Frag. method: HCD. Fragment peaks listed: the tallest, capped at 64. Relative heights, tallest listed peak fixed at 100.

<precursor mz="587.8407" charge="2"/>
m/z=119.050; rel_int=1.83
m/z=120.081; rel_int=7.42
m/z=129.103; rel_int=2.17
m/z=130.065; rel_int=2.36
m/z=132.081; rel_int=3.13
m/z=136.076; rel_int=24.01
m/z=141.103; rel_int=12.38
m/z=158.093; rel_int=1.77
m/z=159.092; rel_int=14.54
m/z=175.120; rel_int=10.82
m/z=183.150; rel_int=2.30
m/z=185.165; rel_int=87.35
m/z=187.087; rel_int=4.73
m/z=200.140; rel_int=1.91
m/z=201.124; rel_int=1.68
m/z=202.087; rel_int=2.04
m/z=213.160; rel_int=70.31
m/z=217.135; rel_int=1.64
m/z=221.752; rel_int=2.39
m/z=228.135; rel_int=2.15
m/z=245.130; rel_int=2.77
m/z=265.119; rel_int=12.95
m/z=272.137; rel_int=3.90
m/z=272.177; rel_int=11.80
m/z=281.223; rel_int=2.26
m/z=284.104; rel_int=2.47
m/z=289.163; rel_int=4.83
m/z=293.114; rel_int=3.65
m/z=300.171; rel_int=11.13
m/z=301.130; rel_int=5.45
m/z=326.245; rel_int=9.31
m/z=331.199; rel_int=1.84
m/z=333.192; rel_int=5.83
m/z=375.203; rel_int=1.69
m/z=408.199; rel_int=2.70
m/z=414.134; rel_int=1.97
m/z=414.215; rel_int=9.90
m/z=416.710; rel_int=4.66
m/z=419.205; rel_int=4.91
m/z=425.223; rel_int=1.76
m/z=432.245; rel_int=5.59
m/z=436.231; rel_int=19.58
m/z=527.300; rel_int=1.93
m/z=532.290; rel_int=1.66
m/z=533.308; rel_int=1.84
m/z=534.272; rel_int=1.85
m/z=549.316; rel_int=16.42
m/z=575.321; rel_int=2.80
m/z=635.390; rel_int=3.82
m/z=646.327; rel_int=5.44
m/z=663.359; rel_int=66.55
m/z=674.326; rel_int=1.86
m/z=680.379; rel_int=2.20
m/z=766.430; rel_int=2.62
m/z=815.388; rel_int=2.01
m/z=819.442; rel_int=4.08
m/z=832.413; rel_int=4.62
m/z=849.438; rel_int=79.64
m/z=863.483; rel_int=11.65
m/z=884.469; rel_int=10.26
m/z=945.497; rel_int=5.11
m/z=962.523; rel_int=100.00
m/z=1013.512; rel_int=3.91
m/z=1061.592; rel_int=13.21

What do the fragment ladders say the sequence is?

Precursor m/z 587.8407 at 2+ works out to 1173.667 Da neutral mass.

y ladder, starting at 19.018 for water plus a proton, read from the C-terminus:
y1 175.120: +156.102 = R
y2 289.163: +114.043 = N
y3 436.231: +147.068 = F
y4 549.316: +113.085 = L/I
y5 663.359: +114.043 = N
y6 849.438: +186.079 = W
y7 962.523: +113.085 = L/I
y8 1061.592: +99.069 = V
Step from the final y ion to the whole peptide (MH+): 113.08 = L/I

In the b series, reading runs from the N-terminus and begins at a proton (1.007):
b2 213.160: +212.153 = a gap, perhaps L/I + V
b3 326.245: +113.085 = L/I

Peptide match IVLWNIFNR; calc. mass 1173.666 Da. These steps cannot tell L from I.

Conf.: 99%
Peak labels:
y1 +R 175.120
y2 +N 289.163
y3 +F 436.231
y4 +I 549.316
y5 +N 663.359
y6 +W 849.438
y6^2 425.223
y7 +L 962.523
y8 +V 1061.592
b2 +IV 213.160
b3 +L 326.245
y1-NH3 158.093
y2-NH3 272.137
y3-NH3 419.205
y4-NH3 532.290
y5-NH3 646.327
y6-NH3 832.413
y6-NH3^2 416.710
y7-NH3 945.497
a2 185.165
int NI-CO 200.140
int NI 228.135
int LW-CO 272.177
int LW 300.171
int WN 301.130
int NIF 375.203
int LWN 414.215
int LWNI 527.300
imm(F) 120.081
imm(W) 159.092